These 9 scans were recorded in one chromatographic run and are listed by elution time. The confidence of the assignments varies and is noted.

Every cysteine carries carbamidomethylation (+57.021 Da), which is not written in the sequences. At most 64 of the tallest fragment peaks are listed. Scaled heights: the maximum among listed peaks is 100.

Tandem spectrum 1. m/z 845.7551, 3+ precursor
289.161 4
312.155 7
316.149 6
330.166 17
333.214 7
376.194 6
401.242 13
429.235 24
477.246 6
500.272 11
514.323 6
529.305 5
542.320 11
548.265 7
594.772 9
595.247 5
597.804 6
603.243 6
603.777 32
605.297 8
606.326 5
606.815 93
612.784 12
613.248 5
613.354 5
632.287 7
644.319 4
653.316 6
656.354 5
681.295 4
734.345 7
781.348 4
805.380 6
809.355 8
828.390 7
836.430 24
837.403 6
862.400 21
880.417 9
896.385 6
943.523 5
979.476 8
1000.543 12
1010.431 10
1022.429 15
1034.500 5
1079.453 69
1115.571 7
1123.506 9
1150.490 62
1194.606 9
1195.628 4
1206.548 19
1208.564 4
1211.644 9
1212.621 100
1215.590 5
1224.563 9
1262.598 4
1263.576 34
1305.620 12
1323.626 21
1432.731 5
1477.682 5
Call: GSAVNHDGASGGLTVPN(+0.98)GPSQQAVVSK
Conf.: 0.90
Other possibilities: -
Chemical formula: C105H171N33O40; Theoretical neutral mass: 2534.2361 Da; Error: +2.9 ppm; Neutral mass: 2534.243 Da; Residues whose order the peaks leave open: G1-D7, G8-A9, P19-V24, V25-K27
Ions assigned:
289.161 4 ?
312.155 7 internal VPN(+0.98)
316.149 6 ?
330.166 17 ?
333.214 7 y3
376.194 6 ?
401.242 13 ?
429.235 24 ?
477.246 6 ?
500.272 11 ?
514.323 6 ?
529.305 5 ?
542.320 11 ?
548.265 7 ?
594.772 9 ?
595.247 5 ?
597.804 6 y12-H2O++
603.243 6 ?
603.777 32 b14-H2O++
605.297 8 ?
606.326 5 ?
606.815 93 y12++
612.784 12 b14++
613.248 5 ?
613.354 5 ?
632.287 7 ?
644.319 4 ?
653.316 6 b15-H2O++
656.354 5 y13++
681.295 4 b7
734.345 7 ?
781.348 4 ?
805.380 6 ?
809.355 8 b9
828.390 7 ?
836.430 24 ?
837.403 6 ?
862.400 21 ?
880.417 9 ?
896.385 6 b10
943.523 5 y9
979.476 8 ?
1000.543 12 y10
1010.431 10 b12
1022.429 15 ?
1034.500 5 ?
1079.453 69 ?
1115.571 7 y11
1123.506 9 b13
1150.490 62 ?
1194.606 9 y12-H2O
1195.628 4 ?
1206.548 19 b14-H2O
1208.564 4 ?
1211.644 9 ?
1212.621 100 y12
1215.590 5 ?
1224.563 9 b14
1262.598 4 ?
1263.576 34 ?
1305.620 12 b15-H2O
1323.626 21 b15
1432.731 5 ?
1477.682 5 ?

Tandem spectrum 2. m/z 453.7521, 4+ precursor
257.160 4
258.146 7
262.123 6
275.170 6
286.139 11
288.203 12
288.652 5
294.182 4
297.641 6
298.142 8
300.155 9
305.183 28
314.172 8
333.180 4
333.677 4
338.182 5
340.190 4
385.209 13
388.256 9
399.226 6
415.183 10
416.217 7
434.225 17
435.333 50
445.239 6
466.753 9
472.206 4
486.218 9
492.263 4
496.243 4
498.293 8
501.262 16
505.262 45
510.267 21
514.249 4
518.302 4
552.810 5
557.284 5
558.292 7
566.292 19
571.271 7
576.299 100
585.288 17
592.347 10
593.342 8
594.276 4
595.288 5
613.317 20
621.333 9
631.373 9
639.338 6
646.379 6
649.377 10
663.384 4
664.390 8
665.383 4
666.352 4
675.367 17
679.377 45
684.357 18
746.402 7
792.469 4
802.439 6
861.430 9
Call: EIIRHPGESISGFIQK with an M+1 precursor
Conf.: 0.90
Other possibilities: -
Chemical formula: C81H131N23O24; Theoretical neutral mass: 1809.9737 Da; Neutral mass: 1810.979 Da (M+1 peak); Residues whose order the peaks leave open: E1-H5, P6-E8, G12-F13, Q15-K16
Ions assigned:
257.160 4 y2-H2O
258.146 7 y2-NH3
262.123 6 ?
275.170 6 y2
286.139 11 ?
288.203 12 ?
288.652 5 ?
294.182 4 ?
297.641 6 ?
298.142 8 ?
300.155 9 ?
305.183 28 ?
314.172 8 ?
333.180 4 ?
333.677 4 ?
338.182 5 ?
340.190 4 y6++
385.209 13 ?
388.256 9 y3
399.226 6 ?
415.183 10 ?
416.217 7 ?
434.225 17 ?
435.333 50 ?
445.239 6 ?
466.753 9 b8++
472.206 4 ?
486.218 9 ?
492.263 4 ?
496.243 4 ?
498.293 8 ?
501.262 16 b9-H2O++
505.262 45 ?
510.267 21 b9++
514.249 4 ?
518.302 4 y4-NH3
552.810 5 ?
557.284 5 ?
558.292 7 b10-NH3++
566.292 19 ?
571.271 7 internal PGESIS
576.299 100 ?
585.288 17 ?
592.347 10 y5
593.342 8 ?
594.276 4 ?
595.288 5 ?
613.317 20 ?
621.333 9 ?
631.373 9 b5-H2O
639.338 6 ?
646.379 6 ?
649.377 10 b5
663.384 4 ?
664.390 8 ?
665.383 4 ?
666.352 4 ?
675.367 17 ?
679.377 45 y6
684.357 18 ?
746.402 7 ?
792.469 4 y7
802.439 6 ?
861.430 9 ?

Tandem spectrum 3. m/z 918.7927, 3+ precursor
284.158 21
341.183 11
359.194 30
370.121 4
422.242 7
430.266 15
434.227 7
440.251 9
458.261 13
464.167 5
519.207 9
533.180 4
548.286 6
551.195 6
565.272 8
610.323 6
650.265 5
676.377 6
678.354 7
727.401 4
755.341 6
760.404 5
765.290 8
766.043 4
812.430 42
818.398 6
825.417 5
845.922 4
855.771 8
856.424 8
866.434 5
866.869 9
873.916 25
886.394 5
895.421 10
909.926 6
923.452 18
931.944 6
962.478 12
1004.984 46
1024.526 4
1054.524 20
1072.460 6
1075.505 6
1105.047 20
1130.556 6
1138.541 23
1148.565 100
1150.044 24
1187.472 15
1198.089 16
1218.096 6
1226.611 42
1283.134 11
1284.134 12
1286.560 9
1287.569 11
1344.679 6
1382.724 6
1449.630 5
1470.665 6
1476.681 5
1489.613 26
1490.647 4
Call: STLGVSTVYVGGRPSGSADHFLMTADK with an M+1 precursor
Conf.: 0.99
Other possibilities: -
Chemical formula: C119H189N33O40S; Theoretical neutral mass: 2752.3490 Da; Organism: Myxococcus xanthus; Neutral mass: 2753.356 Da (M+1 peak); Residues whose order the peaks leave open: S1-T2, G11-R13, P14-D19, T24-K27
Ions assigned:
284.158 21 b3-H2O
341.183 11 b4-H2O
359.194 30 b4
370.121 4 ?
422.242 7 ?
430.266 15 a5
434.227 7 y4
440.251 9 b5-H2O
458.261 13 b5
464.167 5 ?
519.207 9 ?
533.180 4 ?
548.286 6 ?
551.195 6 ?
565.272 8 y5
610.323 6 ?
650.265 5 ?
676.377 6 ?
678.354 7 y6
727.401 4 b8-H2O
755.341 6 ?
760.404 5 ?
765.290 8 ?
766.043 4 ?
812.430 42 ?
818.398 6 ?
825.417 5 y7
845.922 4 ?
855.771 8 y25+++
856.424 8 ?
866.434 5 ?
866.869 9 ?
873.916 25 y17++
886.394 5 ?
895.421 10 ?
909.926 6 ?
923.452 18 y18++
931.944 6 ?
962.478 12 y8
1004.984 46 y19++
1024.526 4 ?
1054.524 20 y20++
1072.460 6 ?
1075.505 6 ?
1105.047 20 y21++
1130.556 6 ?
1138.541 23 ?
1148.565 100 y22++
1150.044 24 ?
1187.472 15 ?
1198.089 16 y23++
1218.096 6 y24-NH3++
1226.611 42 y24++
1283.134 11 y25++
1284.134 12 ?
1286.560 9 ?
1287.569 11 ?
1344.679 6 ?
1382.724 6 ?
1449.630 5 ?
1470.665 6 ?
1476.681 5 y14
1489.613 26 ?
1490.647 4 ?

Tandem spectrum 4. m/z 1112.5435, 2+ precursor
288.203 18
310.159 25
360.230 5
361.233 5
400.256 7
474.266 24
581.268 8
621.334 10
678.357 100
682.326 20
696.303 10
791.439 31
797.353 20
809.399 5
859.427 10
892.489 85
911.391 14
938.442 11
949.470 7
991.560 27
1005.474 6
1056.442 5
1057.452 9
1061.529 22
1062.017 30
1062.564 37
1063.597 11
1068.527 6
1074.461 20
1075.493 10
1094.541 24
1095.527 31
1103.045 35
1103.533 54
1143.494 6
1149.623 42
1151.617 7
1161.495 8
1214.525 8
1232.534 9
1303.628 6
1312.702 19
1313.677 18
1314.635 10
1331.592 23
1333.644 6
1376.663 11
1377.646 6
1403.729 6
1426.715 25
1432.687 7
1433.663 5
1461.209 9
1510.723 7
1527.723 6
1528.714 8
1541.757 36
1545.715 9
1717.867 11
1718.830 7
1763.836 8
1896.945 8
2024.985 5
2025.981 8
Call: TPEK(+226.08)DNYSAVTIGFGEIR with an M+1 precursor
Conf.: 0.90
Other possibilities: -
Chemical formula: C98H151N25O32S; Theoretical neutral mass: 2222.0678 Da; Organism: Myxococcus xanthus; Neutral mass: 2223.072 Da (M+1 peak); Residues whose order the peaks leave open: E3-K4, G15-E16, I17-R18
Ions assigned:
288.203 18 y2
310.159 25 ?
360.230 5 ?
361.233 5 ?
400.256 7 ?
474.266 24 y4
581.268 8 ?
621.334 10 y5
678.357 100 y6
682.326 20 b4
696.303 10 internal PEK(+226.08)D
791.439 31 y7
797.353 20 b5
809.399 5 ?
859.427 10 ?
892.489 85 y8
911.391 14 b6
938.442 11 ?
949.470 7 ?
991.560 27 y9
1005.474 6 ?
1056.442 5 b7-H2O
1057.452 9 b7-H2O M+1
1061.529 22 y17++
1062.017 30 ?
1062.564 37 ?
1063.597 11 ?
1068.527 6 ?
1074.461 20 b7
1075.493 10 ?
1094.541 24 ?
1095.527 31 ?
1103.045 35 prec-H2O++
1103.533 54 prec-NH3++
1143.494 6 b8-H2O
1149.623 42 y11
1151.617 7 ?
1161.495 8 b8
1214.525 8 b9-H2O
1232.534 9 b9
1303.628 6 ?
1312.702 19 y12
1313.677 18 ?
1314.635 10 ?
1331.592 23 b10
1333.644 6 ?
1376.663 11 ?
1377.646 6 ?
1403.729 6 ?
1426.715 25 y13
1432.687 7 ?
1433.663 5 ?
1461.209 9 ?
1510.723 7 ?
1527.723 6 b12-H2O
1528.714 8 b12-NH3
1541.757 36 y14
1545.715 9 b12
1717.867 11 ?
1718.830 7 ?
1763.836 8 ?
1896.945 8 ?
2024.985 5 y16
2025.981 8 y16 M+1

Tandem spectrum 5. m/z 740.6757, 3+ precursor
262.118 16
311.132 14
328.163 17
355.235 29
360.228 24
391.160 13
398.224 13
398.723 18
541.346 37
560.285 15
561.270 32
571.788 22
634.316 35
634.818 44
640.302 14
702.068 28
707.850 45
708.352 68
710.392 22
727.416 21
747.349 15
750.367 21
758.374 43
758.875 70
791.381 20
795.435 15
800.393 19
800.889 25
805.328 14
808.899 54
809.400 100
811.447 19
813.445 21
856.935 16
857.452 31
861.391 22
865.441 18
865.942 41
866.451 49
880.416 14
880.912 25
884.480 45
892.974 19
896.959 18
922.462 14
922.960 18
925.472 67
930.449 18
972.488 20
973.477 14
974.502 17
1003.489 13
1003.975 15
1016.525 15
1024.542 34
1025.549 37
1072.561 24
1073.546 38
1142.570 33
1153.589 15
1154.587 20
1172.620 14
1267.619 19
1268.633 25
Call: EAADFGVDVSSPAINWPN(+0.98)AMK
Conf.: 0.60
Other possibilities: -
Neutral mass: 2219.005 Da
Ions assigned:
262.118 16 ?
311.132 14 ?
328.163 17 ?
355.235 29 ?
360.228 24 ?
391.160 13 ?
398.224 13 ?
398.723 18 ?
541.346 37 ?
560.285 15 ?
561.270 32 y5
571.788 22 y10++
634.316 35 ?
634.818 44 ?
640.302 14 ?
702.068 28 ?
707.850 45 ?
708.352 68 y13++
710.392 22 ?
727.416 21 ?
747.349 15 y6
750.367 21 ?
758.374 43 ?
758.875 70 ?
791.381 20 ?
795.435 15 ?
800.393 19 ?
800.889 25 ?
805.328 14 b8
808.899 54 ?
809.400 100 ?
811.447 19 ?
813.445 21 ?
856.935 16 ?
857.452 31 ?
861.391 22 y7
865.441 18 ?
865.942 41 ?
866.451 49 ?
880.416 14 ?
880.912 25 ?
884.480 45 ?
892.974 19 ?
896.959 18 ?
922.462 14 ?
922.960 18 ?
925.472 67 ?
930.449 18 ?
972.488 20 ?
973.477 14 ?
974.502 17 ?
1003.489 13 ?
1003.975 15 ?
1016.525 15 ?
1024.542 34 ?
1025.549 37 ?
1072.561 24 ?
1073.546 38 ?
1142.570 33 y10
1153.589 15 ?
1154.587 20 ?
1172.620 14 ?
1267.619 19 ?
1268.633 25 ?

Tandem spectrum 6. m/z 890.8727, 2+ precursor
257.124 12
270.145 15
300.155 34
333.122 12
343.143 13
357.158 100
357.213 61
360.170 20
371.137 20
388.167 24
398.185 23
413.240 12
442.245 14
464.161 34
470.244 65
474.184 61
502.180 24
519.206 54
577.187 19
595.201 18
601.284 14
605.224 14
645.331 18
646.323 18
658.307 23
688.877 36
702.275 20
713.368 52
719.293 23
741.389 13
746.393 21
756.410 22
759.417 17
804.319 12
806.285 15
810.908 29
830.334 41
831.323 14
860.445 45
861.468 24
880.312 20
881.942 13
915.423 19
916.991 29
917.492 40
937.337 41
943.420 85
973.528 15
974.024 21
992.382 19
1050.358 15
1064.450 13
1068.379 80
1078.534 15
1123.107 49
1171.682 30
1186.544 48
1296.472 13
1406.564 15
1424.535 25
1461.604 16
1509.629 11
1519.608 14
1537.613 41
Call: MMSGGMPGMGMPMQLPQ
Conf.: 0.99
Other possibilities: -
Chemical formula: C72H121N19O21S6; Theoretical neutral mass: 1779.7309 Da; Error: -0.0 ppm; Organism: Myxococcus xanthus; Neutral mass: 1779.731 Da; Cleavage: one end was not made by the enzyme; Residues whose order the peaks leave open: M1-G5, P7-M9, P12-M13, P16-Q17
Ions assigned:
257.124 12 ?
270.145 15 ?
300.155 34 ?
333.122 12 internal MSGG
343.143 13 internal GGMP
357.158 100 internal PMQ
357.213 61 y3
360.170 20 ?
371.137 20 ?
388.167 24 ?
398.185 23 ?
413.240 12 ?
442.245 14 ?
464.161 34 b5
470.244 65 internal PMQL
474.184 61 internal PGMGM
502.180 24 ?
519.206 54 ?
577.187 19 b6-H2O
595.201 18 b6
601.284 14 ?
605.224 14 ?
645.331 18 ?
646.323 18 ?
658.307 23 ?
688.877 36 ?
702.275 20 ?
713.368 52 y6
719.293 23 ?
741.389 13 ?
746.393 21 ?
756.410 22 ?
759.417 17 ?
804.319 12 ?
806.285 15 ?
810.908 29 ?
830.334 41 ?
831.323 14 ?
860.445 45 ?
861.468 24 ?
880.312 20 b9
881.942 13 ?
915.423 19 ?
916.991 29 ?
917.492 40 ?
937.337 41 b10
943.420 85 ?
973.528 15 ?
974.024 21 ?
992.382 19 ?
1050.358 15 b11-H2O
1064.450 13 ?
1068.379 80 b11
1078.534 15 ?
1123.107 49 ?
1171.682 30 ?
1186.544 48 y11
1296.472 13 b13
1406.564 15 ?
1424.535 25 b14
1461.604 16 ?
1509.629 11 a15
1519.608 14 b15-H2O
1537.613 41 b15

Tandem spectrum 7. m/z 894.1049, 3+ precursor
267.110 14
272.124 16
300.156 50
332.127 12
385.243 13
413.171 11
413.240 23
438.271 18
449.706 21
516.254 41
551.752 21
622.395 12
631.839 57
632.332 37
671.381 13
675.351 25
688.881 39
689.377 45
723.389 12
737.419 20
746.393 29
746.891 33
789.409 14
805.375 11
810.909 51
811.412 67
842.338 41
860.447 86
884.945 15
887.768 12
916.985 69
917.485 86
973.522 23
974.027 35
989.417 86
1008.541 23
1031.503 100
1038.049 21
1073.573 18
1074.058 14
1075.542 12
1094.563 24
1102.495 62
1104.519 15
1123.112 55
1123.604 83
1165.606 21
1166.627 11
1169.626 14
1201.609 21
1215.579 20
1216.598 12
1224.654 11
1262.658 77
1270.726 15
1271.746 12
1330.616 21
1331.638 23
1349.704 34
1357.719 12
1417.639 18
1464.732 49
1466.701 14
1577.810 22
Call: HEQLSSCFLLDSPADELDAIYKK with an M+1 precursor
Conf.: 0.99
Other possibilities: -
Chemical formula: C118H183N29O40S; Theoretical neutral mass: 2678.2898 Da; Neutral mass: 2679.293 Da (M+1 peak); Residues whose order the peaks leave open: H1-E2, Q3-C7, D15-L17, A19-I20, Y21-K23
Ions assigned:
267.110 14 b2
272.124 16 ?
300.156 50 internal LDA
332.127 12 ?
385.243 13 ?
413.171 11 b7-NH3++
413.240 23 internal LDAI
438.271 18 y3
449.706 21 ?
516.254 41 ?
551.752 21 b9++
622.395 12 y5
631.839 57 y11++
632.332 37 ?
671.381 13 ?
675.351 25 y12++
688.881 39 ?
689.377 45 ?
723.389 12 ?
737.419 20 y6
746.393 29 ?
746.891 33 ?
789.409 14 y14++
805.375 11 ?
810.909 51 ?
811.412 67 ?
842.338 41 b7
860.447 86 ?
884.945 15 ?
887.768 12 prec-H2O+++
916.985 69 ?
917.485 86 ?
973.522 23 ?
974.027 35 ?
989.417 86 b8
1008.541 23 ?
1031.503 100 ?
1038.049 21 ?
1073.573 18 ?
1074.058 14 ?
1075.542 12 ?
1094.563 24 y9
1102.495 62 b9
1104.519 15 ?
1123.112 55 ?
1123.604 83 ?
1165.606 21 y10
1166.627 11 ?
1169.626 14 ?
1201.609 21 ?
1215.579 20 b10
1216.598 12 ?
1224.654 11 ?
1262.658 77 y11
1270.726 15 ?
1271.746 12 ?
1330.616 21 b11
1331.638 23 ?
1349.704 34 y12
1357.719 12 ?
1417.639 18 b12
1464.732 49 y13
1466.701 14 ?
1577.810 22 y14

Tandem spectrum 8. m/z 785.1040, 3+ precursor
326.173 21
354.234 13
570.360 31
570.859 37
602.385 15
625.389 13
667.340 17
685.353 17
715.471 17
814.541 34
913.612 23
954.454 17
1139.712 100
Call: ESGLAQVADTLQPEVVLLAVTAK with an M+1 precursor
Conf.: 0.85
Other possibilities: -
Chemical formula: C104H178N26O35; Theoretical neutral mass: 2351.2948 Da; Organism: Myxococcus xanthus; Neutral mass: 2352.290 Da (M+1 peak); Residues whose order the peaks leave open: E1-V7, A8-Q12, P13-E14, L18-K23
Ions assigned:
326.173 21 internal PEV
354.234 13 ?
570.360 31 y11++
570.859 37 y11++ M+1
602.385 15 y6
625.389 13 y12-H2O++
667.340 17 b7-H2O
685.353 17 b7
715.471 17 y7
814.541 34 y8
913.612 23 y9
954.454 17 b10-H2O
1139.712 100 y11

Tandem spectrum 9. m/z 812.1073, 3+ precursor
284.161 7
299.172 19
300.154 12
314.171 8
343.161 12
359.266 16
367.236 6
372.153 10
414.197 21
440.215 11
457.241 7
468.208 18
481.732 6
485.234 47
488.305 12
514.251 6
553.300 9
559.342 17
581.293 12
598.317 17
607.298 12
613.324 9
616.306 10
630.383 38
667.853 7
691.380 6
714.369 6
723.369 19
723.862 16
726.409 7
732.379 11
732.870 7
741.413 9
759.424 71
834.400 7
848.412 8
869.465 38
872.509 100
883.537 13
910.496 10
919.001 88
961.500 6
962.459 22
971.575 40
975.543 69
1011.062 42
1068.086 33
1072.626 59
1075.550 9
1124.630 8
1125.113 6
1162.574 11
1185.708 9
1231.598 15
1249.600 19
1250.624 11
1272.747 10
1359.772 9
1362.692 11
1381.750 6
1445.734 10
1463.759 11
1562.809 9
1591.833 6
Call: ADLNAIVDQLSSLTVLEAAELVK with a sodium ion in place of a proton (+21.982 Da) (unlocalised)
Conf.: 0.90
Other possibilities: -
Organism: Myxococcus xanthus; Neutral mass: 2433.300 Da
Ions assigned:
284.161 7 ?
299.172 19 internal LNA
300.154 12 b3
314.171 8 internal LEA
343.161 12 internal DLN
359.266 16 y3
367.236 6 ?
372.153 10 ?
414.197 21 b4
440.215 11 ?
457.241 7 a5
468.208 18 b5-NH3
481.732 6 ?
485.234 47 b5
488.305 12 y4
514.251 6 ?
553.300 9 ?
559.342 17 y5
581.293 12 b6-NH3
598.317 17 b6
607.298 12 ?
613.324 9 ?
616.306 10 ?
630.383 38 y6
667.853 7 ?
691.380 6 ?
714.369 6 ?
723.369 19 ?
723.862 16 ?
726.409 7 ?
732.379 11 ?
732.870 7 ?
741.413 9 y7-H2O
759.424 71 y7
834.400 7 b8
848.412 8 ?
869.465 38 y16++
872.509 100 y8
883.537 13 ?
910.496 10 y17-NH3++
919.001 88 y17++
961.500 6 ?
962.459 22 b9
971.575 40 y9
975.543 69 y18++
1011.062 42 y19++
1068.086 33 y20++
1072.626 59 y10
1075.550 9 b10
1124.630 8 y21++
1125.113 6 ?
1162.574 11 b11
1185.708 9 y11
1231.598 15 b12-H2O
1249.600 19 b12
1250.624 11 ?
1272.747 10 y12
1359.772 9 y13
1362.692 11 b13
1381.750 6 ?
1445.734 10 b14-H2O
1463.759 11 b14
1562.809 9 b15
1591.833 6 ?

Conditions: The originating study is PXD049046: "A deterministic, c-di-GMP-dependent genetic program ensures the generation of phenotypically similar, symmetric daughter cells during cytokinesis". The specimen is from Myxococcus xanthus. Recorded for this sample: material: cells; treatment: biotin 100 µM and cephalexin 35 µg/ml; time: 4 h; medium: 1% CTT liquid medium; extract: streptavidin enrichment of biotinylated proteins, on-bead tryptic digest. Digestion protease: trypsin. Fragmentation: HCD; instrument: Orbitrap Exploris 480.